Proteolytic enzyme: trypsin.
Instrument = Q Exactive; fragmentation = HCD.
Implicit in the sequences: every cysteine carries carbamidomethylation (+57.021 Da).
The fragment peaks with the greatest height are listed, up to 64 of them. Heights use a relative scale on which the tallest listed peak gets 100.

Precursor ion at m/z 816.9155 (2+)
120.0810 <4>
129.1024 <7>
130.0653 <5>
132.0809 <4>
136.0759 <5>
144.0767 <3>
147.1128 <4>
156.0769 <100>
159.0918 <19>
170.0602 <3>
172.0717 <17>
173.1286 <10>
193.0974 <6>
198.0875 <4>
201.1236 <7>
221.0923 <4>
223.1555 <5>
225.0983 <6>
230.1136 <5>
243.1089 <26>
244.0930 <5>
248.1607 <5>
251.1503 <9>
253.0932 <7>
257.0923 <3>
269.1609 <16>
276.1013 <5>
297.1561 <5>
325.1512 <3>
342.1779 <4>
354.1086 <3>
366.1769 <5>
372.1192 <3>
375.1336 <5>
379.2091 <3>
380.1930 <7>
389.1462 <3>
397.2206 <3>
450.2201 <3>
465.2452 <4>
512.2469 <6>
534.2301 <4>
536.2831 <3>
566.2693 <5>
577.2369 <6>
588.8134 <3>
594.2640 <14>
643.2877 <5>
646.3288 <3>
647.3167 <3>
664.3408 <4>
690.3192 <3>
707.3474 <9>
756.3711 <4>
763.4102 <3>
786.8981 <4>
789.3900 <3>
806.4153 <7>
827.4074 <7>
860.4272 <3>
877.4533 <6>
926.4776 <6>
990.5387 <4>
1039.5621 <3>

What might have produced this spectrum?
[Carbamyl]-QAVDHLVALMDQLH (85%)

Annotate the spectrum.
156.0769 y1+; 269.1609 y2+; 397.2206 y3+; 512.2469 y4+; 643.2877 y5+; 756.3711 y6+; 827.4074 y7+; 926.4776 y8+; 1039.5621 y9+; 588.8134 y10++; 646.3288 y11++; 172.0717 b1+; 243.1089 b2+; 342.1779 b3+; 594.2640 b5+; 707.3474 b6+; 806.4153 b7+; 877.4533 b8+; 990.5387 b9+; 251.1503 y2-H2O+; 379.2091 y3-H2O+; 380.1930 y3-NH3+; 225.0983 b2-H2O+; 325.1512 b3-NH3+; 577.2369 b5-NH3+; 690.3192 b6-NH3+; 789.3900 b7-NH3+; 860.4272 b8-NH3+; 144.0767 a1+; 566.2693 a5+; 244.0930 int DQ; 253.0932 int DH; 366.1769 int DHL; 375.1336 int MDQ; 465.2452 int VDHL

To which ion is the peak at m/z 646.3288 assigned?
m/z 646.3288, ion y11++, the last 11 residues (DHLVALMDQLH), charge 2+.